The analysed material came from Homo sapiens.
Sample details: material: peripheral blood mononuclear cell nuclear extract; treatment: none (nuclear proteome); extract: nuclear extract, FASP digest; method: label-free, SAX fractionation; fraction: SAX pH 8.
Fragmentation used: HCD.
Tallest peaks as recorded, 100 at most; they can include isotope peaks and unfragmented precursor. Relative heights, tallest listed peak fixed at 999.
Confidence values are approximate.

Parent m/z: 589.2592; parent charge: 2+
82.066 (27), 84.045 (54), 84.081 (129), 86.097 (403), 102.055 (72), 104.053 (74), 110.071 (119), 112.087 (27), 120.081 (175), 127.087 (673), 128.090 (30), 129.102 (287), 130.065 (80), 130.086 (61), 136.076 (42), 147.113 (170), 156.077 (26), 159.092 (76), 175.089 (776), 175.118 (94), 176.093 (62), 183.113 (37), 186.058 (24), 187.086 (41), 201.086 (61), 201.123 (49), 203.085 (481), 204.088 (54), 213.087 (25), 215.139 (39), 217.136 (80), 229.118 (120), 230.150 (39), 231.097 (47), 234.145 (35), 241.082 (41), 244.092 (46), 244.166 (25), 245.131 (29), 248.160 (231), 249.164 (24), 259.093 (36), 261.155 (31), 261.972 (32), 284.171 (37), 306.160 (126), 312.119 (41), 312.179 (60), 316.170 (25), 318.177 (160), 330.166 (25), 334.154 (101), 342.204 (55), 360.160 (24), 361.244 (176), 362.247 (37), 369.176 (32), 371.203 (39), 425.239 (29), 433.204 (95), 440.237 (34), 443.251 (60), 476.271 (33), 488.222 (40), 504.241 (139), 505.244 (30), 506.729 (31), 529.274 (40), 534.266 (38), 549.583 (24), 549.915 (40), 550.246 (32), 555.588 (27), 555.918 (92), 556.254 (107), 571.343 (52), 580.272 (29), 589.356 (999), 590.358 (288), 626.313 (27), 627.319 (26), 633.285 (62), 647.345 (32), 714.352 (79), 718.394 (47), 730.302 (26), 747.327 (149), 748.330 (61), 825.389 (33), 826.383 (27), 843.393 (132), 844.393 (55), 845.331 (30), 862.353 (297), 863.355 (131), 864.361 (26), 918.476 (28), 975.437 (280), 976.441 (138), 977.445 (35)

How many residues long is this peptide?
11 residues.

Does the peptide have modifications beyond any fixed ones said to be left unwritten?
Negative.

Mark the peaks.
147.11 = y(1)+ | 261.16 = y(2)+ | 318.18 = y(3)+ | 433.20 = y(4)+ | 504.24 = y(5)+ | 633.29 = y(6)+ | 747.33 = y(7)+ | 862.35 = y(8)+ | 975.44 = y(9)+ | 488.22 = y(9)++ | 203.09 = b(2)+ | 316.17 = b(3)+ | 129.10 = y(1)-H2O+ | 130.09 = y(1)-NH3+ | 730.30 = y(7)-NH3+ | 845.33 = y(8)-NH3+ | 175.09 = a(2)+ | 201.09 = EA internal | 201.12 = LD-CO internal | 217.14 = ML-CO internal | 229.12 = LD internal | 244.09 = NE internal | 245.13 = ML internal | 360.16 = MLD internal | 84.05 = Imm-E-H2O | 84.08 = Imm-K-NH3 | 86.10 = Imm-L/I | 102.06 = Imm-E | 104.05 = Imm-M | 176.09 = a(2)+ 13C | 204.09 = b(2)+ 13C | 505.24 = y(5)+ 13C | 748.33 = y(7)+ 13C | 863.36 = y(8)+ 13C | 864.36 = y(8)+ 13C2 | 976.44 = y(9)+ 13C | 977.45 = y(9)+ 13C2

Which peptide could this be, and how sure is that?
AMLDNEADGNK (prob. 99%)

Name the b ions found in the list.
b2 and b3.